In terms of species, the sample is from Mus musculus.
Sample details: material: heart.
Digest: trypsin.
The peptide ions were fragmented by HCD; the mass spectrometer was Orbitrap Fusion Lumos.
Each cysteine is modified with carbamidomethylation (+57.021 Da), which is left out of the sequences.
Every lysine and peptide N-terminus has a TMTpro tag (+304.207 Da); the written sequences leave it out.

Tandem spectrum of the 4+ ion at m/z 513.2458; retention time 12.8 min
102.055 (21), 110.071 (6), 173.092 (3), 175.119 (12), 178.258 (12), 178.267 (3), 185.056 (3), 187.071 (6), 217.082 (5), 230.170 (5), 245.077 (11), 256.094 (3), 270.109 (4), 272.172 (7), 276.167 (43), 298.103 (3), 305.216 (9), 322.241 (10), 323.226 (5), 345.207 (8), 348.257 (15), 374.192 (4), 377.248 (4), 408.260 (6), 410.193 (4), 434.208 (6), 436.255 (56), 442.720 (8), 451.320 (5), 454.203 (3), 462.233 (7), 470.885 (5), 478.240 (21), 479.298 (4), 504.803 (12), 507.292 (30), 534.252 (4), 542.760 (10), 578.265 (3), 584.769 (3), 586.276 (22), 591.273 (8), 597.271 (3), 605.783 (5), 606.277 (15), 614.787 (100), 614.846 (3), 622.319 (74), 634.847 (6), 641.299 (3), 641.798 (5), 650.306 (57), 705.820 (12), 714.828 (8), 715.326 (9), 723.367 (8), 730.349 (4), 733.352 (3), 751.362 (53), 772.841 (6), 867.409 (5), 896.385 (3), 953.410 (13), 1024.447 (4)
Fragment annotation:
175.119,y1+
276.167,y2+
462.233,y4+
591.273,y5+
374.192,y6++
442.720,y7++
478.240,y8++
542.760,y9++
586.276,y10++
614.787,y11++
410.193,y11+++
650.306,y12++
714.828,y13++
436.255,b1+
507.292,b2+
622.319,b3+
751.362,b4+
730.349,b11++
867.409,y7-NH3+
434.208,y7-NH3++
534.252,y9-NH3++
605.783,y11-H2O++
606.277,y11-NH3++
641.299,y12-H2O++
641.798,y12-NH3++
705.820,y13-H2O++
733.352,b4-H2O+
408.260,a1+
479.298,a2+
723.367,a4+
187.071,int(AD)
217.082,int(SE)
245.077,int(DE)
102.055,immonium E
110.071,immonium H
305.216,tag ion
715.326,y13++ M+1
Candidate peptides:
1) MADEAGSEAHREGETR 99%
Modifications: only the fixed ones
Molecular formula: C75[13C]7H133N25[15N]2O32S
Calculated monoisotopic mass: 2048.9506 Da
Explained intensity: 81%
Cleavages seen: 14 of 15
Measured neutral mass: 2048.954 Da